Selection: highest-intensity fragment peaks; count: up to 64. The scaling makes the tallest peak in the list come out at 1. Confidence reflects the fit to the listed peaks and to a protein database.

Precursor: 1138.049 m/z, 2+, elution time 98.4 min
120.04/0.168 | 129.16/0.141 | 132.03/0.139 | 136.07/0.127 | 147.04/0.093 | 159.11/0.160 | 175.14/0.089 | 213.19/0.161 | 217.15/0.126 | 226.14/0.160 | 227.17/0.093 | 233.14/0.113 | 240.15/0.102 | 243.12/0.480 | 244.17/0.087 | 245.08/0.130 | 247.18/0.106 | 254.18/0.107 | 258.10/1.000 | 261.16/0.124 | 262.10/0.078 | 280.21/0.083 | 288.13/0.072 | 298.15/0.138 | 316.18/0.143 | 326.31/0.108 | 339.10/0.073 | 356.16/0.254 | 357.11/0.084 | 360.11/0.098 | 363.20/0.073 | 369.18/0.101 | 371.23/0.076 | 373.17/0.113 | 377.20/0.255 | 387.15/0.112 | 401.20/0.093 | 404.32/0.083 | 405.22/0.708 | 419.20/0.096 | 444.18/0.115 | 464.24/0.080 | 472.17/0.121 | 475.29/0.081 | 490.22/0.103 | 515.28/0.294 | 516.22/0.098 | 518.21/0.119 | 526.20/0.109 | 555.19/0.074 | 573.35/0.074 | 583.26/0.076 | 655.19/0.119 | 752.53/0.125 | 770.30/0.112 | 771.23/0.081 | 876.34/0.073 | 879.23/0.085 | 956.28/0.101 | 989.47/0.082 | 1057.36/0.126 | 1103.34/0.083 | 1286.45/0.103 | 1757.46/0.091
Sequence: SAVFIPFAGVTQTWDEYTDK [high, 99%]
Chemical formula: C106H151N23O33 | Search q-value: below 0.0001 | Neutral mass: 2274.083 Da
Matched peaks: F immonium (120.04) | Y immonium (136.07) | y1 (147.04) | b3-18 (240.15) | y2-17 (245.08) | b3 (258.10) | y2 (262.10) | y3 (363.20) | a4 (377.20) | b4-18 (387.15) | b4 (405.22) | a5 (490.22) | b5 (518.21) | y4 (526.20) | y5 (655.19) | y6 (770.30) | y7 (956.28) | b10 (989.47) | y8 (1057.36) | y10 (1286.45)

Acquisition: This sample is of Salmonella phage SPN3US origin. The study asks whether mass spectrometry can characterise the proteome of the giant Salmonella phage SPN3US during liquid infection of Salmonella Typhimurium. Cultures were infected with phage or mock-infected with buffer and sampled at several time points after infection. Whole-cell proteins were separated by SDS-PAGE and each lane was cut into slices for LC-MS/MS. Recorded for this sample: material: cells; medium: M9CA medium with glucose. Enzyme used for proteolysis: trypsin. Instrument of acquisition: Orbitrap Fusion Lumos. Fragment m/z values are accurate only to about 0.5.